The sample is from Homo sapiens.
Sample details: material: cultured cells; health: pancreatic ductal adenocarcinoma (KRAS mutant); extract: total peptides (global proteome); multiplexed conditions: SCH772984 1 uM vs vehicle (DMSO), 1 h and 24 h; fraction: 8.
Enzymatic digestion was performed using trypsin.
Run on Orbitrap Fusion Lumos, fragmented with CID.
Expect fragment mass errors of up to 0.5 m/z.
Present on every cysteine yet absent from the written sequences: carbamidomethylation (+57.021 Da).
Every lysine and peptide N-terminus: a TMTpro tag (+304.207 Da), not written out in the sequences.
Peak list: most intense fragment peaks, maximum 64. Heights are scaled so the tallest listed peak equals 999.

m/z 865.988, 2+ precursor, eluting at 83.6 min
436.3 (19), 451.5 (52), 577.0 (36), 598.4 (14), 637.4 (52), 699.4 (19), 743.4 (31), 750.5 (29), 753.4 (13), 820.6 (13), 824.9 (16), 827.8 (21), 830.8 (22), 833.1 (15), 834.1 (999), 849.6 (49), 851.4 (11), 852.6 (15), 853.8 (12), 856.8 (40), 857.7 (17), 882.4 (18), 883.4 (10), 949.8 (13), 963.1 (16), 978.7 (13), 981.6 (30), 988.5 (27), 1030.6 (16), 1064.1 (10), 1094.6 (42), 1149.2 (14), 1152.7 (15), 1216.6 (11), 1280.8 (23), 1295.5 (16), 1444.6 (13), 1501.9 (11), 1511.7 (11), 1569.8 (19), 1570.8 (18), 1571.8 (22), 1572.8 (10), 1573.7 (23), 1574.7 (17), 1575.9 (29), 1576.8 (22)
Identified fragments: y1 (451.5); y3 (637.4); y4 (750.5); y5 (849.6); b6 (981.6); b7 (1094.6); b9 (1280.8)
Top hit: MM(ox)GLEVLGEK
Confidence in the match: probable
Lower-ranked matches: M(ox)MGLEVLGEK [outside chance]
The peaks do not settle the modification site.
PTMs: oxidation on M2; Formula: C63[13C]14H133N13[15N]4O22S2; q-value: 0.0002; Organism: Homo sapiens; Residues the ladder does not order: M1-E5, G8-E9